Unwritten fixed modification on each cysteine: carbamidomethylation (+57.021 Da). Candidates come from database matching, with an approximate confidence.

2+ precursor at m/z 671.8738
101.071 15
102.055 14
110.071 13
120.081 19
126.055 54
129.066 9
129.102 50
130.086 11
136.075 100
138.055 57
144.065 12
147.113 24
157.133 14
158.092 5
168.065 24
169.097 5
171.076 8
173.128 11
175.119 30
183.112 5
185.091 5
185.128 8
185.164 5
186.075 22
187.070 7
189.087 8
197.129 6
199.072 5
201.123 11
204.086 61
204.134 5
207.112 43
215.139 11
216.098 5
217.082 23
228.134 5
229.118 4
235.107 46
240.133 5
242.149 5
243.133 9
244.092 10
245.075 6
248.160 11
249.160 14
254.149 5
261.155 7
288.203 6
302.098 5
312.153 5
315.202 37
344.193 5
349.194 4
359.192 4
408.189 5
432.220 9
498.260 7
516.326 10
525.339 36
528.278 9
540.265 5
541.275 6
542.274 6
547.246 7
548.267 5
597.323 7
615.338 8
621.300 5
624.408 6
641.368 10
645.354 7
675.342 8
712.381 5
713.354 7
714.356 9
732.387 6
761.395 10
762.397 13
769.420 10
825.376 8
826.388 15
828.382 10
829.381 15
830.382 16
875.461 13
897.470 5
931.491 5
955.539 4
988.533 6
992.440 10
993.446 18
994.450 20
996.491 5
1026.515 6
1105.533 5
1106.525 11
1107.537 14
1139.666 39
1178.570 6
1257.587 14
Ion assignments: 147.113: y1, 315.202: y3, 525.339: y5, 624.408: y6, 955.539: y9, 185.128: b2, 615.338: b6, 712.381: b7, 129.102: y1-H2O, 130.086: y1-NH3, 201.123: y2-NH3, 498.260: b5-H2O, 597.323: b6-H2O, 157.133: a2, 138.055: HexNAc fragment, 144.065: HexNAc fragment, 168.065: HexNAc-2H2O, 186.075: HexNAc-H2O, 204.086: HexNAc, 1139.666: Y0, 102.055: imm. E
Sequence: ALTTEVPIPAK + O-linked sugar of composition HexNAc1 (+203.079 Da) (site open), probability 0.90

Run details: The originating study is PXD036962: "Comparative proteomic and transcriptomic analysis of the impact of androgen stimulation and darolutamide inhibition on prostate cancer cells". The sample analysed here came from Homo sapiens. Sample details: strain: VCaP; material: prostate cancer cell line. The digestion used trypsin. These are HCD spectra acquired on Q Exactive Plus.